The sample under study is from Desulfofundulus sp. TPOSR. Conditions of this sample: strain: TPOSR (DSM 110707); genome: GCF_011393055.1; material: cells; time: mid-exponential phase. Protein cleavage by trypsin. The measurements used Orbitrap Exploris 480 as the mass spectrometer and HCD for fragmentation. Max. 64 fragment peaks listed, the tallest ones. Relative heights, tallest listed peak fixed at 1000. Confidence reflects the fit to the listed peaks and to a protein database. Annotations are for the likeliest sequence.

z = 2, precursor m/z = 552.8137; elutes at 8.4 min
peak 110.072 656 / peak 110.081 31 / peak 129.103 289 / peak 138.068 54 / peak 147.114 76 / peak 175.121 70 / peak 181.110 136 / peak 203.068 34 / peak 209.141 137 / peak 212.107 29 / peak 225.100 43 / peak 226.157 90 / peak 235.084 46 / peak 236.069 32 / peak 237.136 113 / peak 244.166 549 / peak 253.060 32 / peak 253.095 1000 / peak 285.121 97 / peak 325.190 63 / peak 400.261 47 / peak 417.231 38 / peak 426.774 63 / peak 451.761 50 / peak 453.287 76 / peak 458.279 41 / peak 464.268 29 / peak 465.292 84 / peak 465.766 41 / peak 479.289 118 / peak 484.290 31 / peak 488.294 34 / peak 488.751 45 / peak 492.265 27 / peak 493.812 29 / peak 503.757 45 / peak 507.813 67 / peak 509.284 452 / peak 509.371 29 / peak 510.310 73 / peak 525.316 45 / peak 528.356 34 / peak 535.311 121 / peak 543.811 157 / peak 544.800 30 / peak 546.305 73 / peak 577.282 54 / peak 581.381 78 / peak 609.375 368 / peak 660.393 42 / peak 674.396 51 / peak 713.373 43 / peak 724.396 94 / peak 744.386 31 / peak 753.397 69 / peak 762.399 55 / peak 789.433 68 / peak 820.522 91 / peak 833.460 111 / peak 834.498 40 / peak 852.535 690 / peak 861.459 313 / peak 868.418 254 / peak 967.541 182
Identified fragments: [(147.114, "y1"), (244.166, "y2"), (400.261, "y4"), (528.356, "y5"), (852.535, "y8"), (426.774, "y8²⁺"), (484.290, "y9²⁺"), (253.095, "b2"), (577.282, "b5"), (762.399, "b7"), (861.459, "b8"), (129.103, "y1-H2O"), (226.157, "y2-H2O"), (235.084, "b2-H2O"), (744.386, "b7-H2O"), (225.100, "a2"), (543.811, "precursor-H2O²⁺"), (212.107, "PN internal"), (325.190, "PNL internal"), (453.287, "PNLK internal"), (510.310, "PNLKG internal"), (609.375, "PNLKGV internal"), (110.072, "imm H")]
Likeliest peptide: HDPNLKGVPK
Match confidence: 99%
Other candidates: -
PTMs: none
Molecular formula: C49H81N15O14
Error: +3.7 ppm
Share of listed intensity explained: 60%
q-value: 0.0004
Precursor neutral mass: 1103.613 Da
Termini: one end was not made by the enzyme
Residues whose order the peaks leave open: P3-L5